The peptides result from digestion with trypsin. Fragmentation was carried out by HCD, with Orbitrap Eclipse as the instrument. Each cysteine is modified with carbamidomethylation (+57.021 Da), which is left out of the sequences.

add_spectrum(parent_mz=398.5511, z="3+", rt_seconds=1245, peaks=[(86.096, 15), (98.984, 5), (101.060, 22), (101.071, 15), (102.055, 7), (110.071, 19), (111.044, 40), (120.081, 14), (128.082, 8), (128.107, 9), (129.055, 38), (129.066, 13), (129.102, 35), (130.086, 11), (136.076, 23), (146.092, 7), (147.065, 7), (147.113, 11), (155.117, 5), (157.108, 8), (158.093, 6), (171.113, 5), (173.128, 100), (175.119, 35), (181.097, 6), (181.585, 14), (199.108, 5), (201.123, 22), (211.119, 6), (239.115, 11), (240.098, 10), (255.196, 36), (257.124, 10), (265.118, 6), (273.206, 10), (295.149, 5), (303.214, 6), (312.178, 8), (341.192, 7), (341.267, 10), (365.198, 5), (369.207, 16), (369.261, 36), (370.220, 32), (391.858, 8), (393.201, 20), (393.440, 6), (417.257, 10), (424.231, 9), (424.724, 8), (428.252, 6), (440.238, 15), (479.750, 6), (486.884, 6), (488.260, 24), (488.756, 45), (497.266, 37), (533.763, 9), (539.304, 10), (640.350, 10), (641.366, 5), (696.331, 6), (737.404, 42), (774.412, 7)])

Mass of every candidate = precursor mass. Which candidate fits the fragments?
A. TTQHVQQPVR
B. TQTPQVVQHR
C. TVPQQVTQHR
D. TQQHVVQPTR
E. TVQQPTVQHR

E. The matched b and y ions number 1 for A, 4 for B, 6 for C, 1 for D and 9 for E.

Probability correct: 99%
Annotated peaks: 101.071 = imm. Q; 110.071 = imm. H; 157.108 = y(1)-H2O; 158.093 = y(1)-NH3; 171.113 = internal PT-CO; 173.128 = a(2); 175.119 = y(1); 181.097 = internal PT-H2O; 199.108 = internal PT; 201.123 = b(2); 257.124 = internal QQ; 295.149 = y(2)-NH3; 312.178 = y(2); 369.207 = y(6)(2+); 424.231 = y(7)-H2O(2+); 424.724 = y(7)-NH3(2+); 440.238 = y(3); 488.260 = y(8)-H2O(2+); 488.756 = y(8)-NH3(2+); 497.266 = y(8)(2+); 539.304 = y(4); 640.350 = y(5); 737.404 = y(6)